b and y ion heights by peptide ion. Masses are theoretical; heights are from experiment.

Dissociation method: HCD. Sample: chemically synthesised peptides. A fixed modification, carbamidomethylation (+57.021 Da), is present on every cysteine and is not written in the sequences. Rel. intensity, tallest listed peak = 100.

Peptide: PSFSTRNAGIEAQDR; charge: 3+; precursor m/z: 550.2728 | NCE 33
175.119 <10> [y1+]
185.092 <9> [b2+]
290.146 <1> [y2+]
418.204 <2> [y3+]
459.725 <1> [b9++]
489.242 <10> [y4+]
565.289 <1> [y10++]
615.813 <5> [y11++]
616.307 <2> [b12++]
618.284 <10> [y5+]
659.329 <21> [y12++]
731.368 <2> [y6+]
732.863 <48> [y13++]
776.379 <100> [y14++]
788.390 <5> [y7+]
790.384 <1> [b7+]
859.427 <3> [y8+]
918.443 <4> [b9+]
973.470 <3> [y9+]

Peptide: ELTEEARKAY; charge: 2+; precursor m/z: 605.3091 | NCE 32
182.081 <13> [y1+]
243.134 <25> [b2+]
253.118 <7> [y2+]
344.182 <5> [b3+]
369.201 <3> [y6++]
381.213 <6> [y3+]
433.722 <7> [y7++]
473.224 <2> [b4+]
479.254 <2> [b8++]
484.246 <55> [y8++]
514.772 <26> [b9++]
537.314 <9> [y4+]
540.788 <18> [y9++]
608.352 <36> [y5+]
737.394 <47> [y6+]
829.405 <3> [b7+]
866.437 <53> [y7+]
957.500 <5> [b8+]
967.484 <100> [y8+]
1028.537 <3> [b9+]
1080.568 <3> [y9+]

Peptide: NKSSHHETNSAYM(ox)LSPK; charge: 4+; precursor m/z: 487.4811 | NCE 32
147.113 <49> [y1+]
243.145 <6> [b2+]
244.166 <87> [y2+]
331.198 <44> [y3+]
374.836 <16> [b10+++]
377.694 <25> [y6++]
410.688 <9> [b7++]
444.282 <36> [y4+]
461.212 <19> [b8++]
518.234 <58> [b9++]
554.268 <16> [b5+]
561.750 <100> [b10++]
591.317 <70> [y5+]
597.268 <88> [b11++]
678.800 <32> [b12++]
754.380 <70> [y6+]

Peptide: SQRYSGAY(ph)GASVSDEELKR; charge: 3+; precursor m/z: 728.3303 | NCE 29
175.119 <10> [y1+]
337.695 <5> [y5++]
416.298 <4> [y3+]
438.725 <21> [y7++]
488.259 <16> [y8++]
497.195 <7> [b8++]
525.706 <30> [b9++]
531.775 <33> [y9++]
545.341 <6> [y4+]
561.224 <15> [b10++]
567.293 <14> [y10++]
604.740 <19> [b11++]
622.294 <6> [b5+]
674.383 <16> [y5+]
717.319 <5> [y12++]
750.353 <14> [b7+]
789.410 <18> [y6+]
824.864 <5> [y15++]
876.442 <100> [y7+]
975.511 <25> [y8+]
993.383 <16> [b8+]
1050.404 <14> [b9+]
1062.543 <33> [y9+]
1121.441 <22> [b10+]
1208.473 <18> [b11+]

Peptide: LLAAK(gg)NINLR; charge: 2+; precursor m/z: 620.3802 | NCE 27
175.119 <10> [y1+]
227.175 <45> [b2+]
288.203 <7> [y2+]
298.213 <24> [b3+]
369.250 <5> [b4+]
402.246 <22> [y3+]
436.259 <16> [y6++]
471.778 <31> [y7++]
507.296 <100> [y8++]
515.330 <12> [y4+]
563.838 <33> [y9++]
611.388 <15> [b5+]
629.373 <47> [y5+]
725.430 <4> [b6+]
838.515 <6> [b7+]
871.511 <34> [y6+]
942.548 <46> [y7+]
952.557 <2> [b8+]
1013.585 <89> [y8+]
1065.641 <4> [b9+]
1126.669 <3> [y9+]

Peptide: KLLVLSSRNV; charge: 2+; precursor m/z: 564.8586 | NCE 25
118.086 <2> [y1+]
232.129 <6> [y2+]
242.186 <40> [b2+]
355.270 <31> [b3+]
388.230 <6> [y3+]
444.269 <3> [y8++]
449.298 <10> [b8++]
454.339 <49> [b4+]
475.262 <15> [y4+]
500.811 <3> [y9++]
506.319 <18> [b9++]
562.294 <78> [y5+]
567.423 <34> [b5+]
654.455 <8> [b6+]
675.378 <97> [y6+]
774.447 <66> [y7+]
887.531 <100> [y8+]
897.588 <5> [b8+]
1000.615 <55> [y9+]

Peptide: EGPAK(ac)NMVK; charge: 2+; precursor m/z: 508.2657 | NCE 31
147.113 <37> [y1+]
187.071 <3> [b2+]
246.181 <14> [y2+]
377.222 <9> [y3+]
415.234 <100> [y7++]
443.744 <14> [y8++]
491.265 <43> [y4+]
661.370 <48> [y5+]
732.407 <35> [y6+]
829.460 <14> [y7+]
886.482 <5> [y8+]

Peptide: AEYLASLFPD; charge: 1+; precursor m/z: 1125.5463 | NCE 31
201.087 <35> [b2+]
231.098 <83> [y2+]
364.150 <100> [b3+]
378.166 <33> [y3+]
477.234 <57> [b4+]
548.271 <36> [b5+]
635.304 <42> [b6+]
748.388 <15> [b7+]

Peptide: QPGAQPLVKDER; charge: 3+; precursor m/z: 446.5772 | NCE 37
175.119 <25> [y1+]
210.098 <4> [y3++]
226.119 <7> [b2+]
274.145 <2> [y4++]
304.162 <100> [y2+]
323.680 <3> [y5++]
354.177 <7> [b4+]
380.222 <3> [y6++]
419.188 <17> [y3+]
428.748 <15> [y7++]
482.236 <1> [b5+]
547.283 <34> [y4+]
556.807 <3> [y10++]
646.352 <50> [y5+]
759.436 <18> [y6+]
856.489 <38> [y7+]

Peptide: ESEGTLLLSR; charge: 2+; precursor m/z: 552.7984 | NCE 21
175.119 <9> [y1+]
217.082 <17> [b2+]
262.151 <72> [y2+]
346.124 <7> [b3+]
351.729 <2> [y6++]
375.235 <100> [y3+]
380.240 <2> [y7++]
403.146 <2> [b4+]
444.761 <14> [y8++]
488.319 <91> [y4+]
504.194 <5> [b5+]
601.403 <76> [y5+]
617.278 <5> [b6+]
702.451 <21> [y6+]
730.362 <5> [b7+]
759.472 <54> [y7+]
843.446 <4> [b8+]
888.515 <27> [y8+]
975.547 <3> [y9+]

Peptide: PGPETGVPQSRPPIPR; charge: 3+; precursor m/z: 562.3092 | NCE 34
155.081 <21> [b2+]
175.119 <5> [y1+]
252.134 <2> [b3+]
272.172 <4> [y2+]
381.177 <6> [b4+]
524.307 <51> [y9++]
573.841 <7> [y10++]
579.361 <16> [y5+]
602.352 <51> [y11++]
638.314 <2> [b7+]
652.875 <100> [y12++]
717.397 <45> [y13++]
765.923 <29> [y14++]
794.434 <78> [y15++]
1047.606 <4> [y9+]